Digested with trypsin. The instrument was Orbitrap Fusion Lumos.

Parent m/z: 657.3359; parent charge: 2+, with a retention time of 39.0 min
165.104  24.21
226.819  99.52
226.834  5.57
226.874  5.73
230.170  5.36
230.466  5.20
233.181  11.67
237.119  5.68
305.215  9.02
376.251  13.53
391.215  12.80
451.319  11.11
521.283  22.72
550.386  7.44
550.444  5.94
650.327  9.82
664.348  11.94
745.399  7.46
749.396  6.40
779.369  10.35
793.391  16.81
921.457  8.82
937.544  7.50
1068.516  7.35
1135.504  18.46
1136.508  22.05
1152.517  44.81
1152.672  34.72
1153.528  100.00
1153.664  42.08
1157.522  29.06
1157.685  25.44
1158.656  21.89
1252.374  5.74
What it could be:
  (tmtpro)-TEEEQFAR | fairly high
Formula: C50[13C]7H89N13[15N]2O20
Monoisotopic mass: 1312.6584 Da
Error: -0.9 ppm
Explained intensity: 14%
Backbone bonds with an ion: 5 of 7
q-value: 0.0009
Order not shown by the fragments: T1-E2, A7-R8
Identified fragments:
521.28  y4
793.39  b4
664.35  b3
779.37  y6
650.33  y5
305.22  intact tag
921.46  b5
1068.52  b6